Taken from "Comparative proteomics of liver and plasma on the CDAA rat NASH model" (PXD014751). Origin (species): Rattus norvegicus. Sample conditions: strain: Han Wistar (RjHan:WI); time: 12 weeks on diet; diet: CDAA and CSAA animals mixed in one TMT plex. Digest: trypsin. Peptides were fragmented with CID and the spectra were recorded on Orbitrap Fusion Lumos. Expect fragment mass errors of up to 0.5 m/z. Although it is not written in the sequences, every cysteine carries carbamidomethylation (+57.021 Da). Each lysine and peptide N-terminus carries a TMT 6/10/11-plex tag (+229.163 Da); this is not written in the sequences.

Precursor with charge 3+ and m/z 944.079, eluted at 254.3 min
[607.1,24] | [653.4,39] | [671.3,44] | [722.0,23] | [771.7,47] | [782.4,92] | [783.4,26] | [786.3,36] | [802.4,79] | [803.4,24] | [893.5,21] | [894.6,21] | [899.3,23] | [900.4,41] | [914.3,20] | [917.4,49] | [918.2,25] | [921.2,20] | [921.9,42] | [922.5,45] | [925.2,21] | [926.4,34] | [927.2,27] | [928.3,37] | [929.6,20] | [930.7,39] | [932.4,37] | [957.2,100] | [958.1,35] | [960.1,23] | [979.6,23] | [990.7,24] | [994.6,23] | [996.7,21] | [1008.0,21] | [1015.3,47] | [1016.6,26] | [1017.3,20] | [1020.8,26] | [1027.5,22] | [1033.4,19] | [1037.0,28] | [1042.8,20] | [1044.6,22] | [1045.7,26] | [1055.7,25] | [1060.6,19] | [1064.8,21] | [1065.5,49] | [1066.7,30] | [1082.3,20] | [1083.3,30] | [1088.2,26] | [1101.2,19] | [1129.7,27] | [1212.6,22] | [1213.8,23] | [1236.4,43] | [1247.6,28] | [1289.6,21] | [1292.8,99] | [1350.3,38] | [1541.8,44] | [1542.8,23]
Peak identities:
  653.4 b3
  771.7 b11++
  782.4 b4
  783.4 b4 M+1
  802.4 y7
  803.4 y7 M+1
  917.4 y8
  918.2 y8 M+1
  957.2 b14++
  994.6 b6
  1015.3 b15++
  1065.5 b7
  1066.7 b7 M+1
  1212.6 b8
  1236.4 b19++
  1289.6 y11
  1292.8 b20++
  1350.3 b21++
  1541.8 b11
  1542.8 b11 M+1
Top hit: IFYEPDAFDDVDQEDPDDDLDI
Confidence: 0.90
Other candidates: n/a
PTMs: only the fixed ones | Calculated mass: 2829.2232 Da | Explained intensity: 44% | Backbone bonds with an ion: 11 of 21 | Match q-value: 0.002 | Residues the ladder does not order: I1-Y3, P5-D6, D9-V11, D12-E14, P16-D19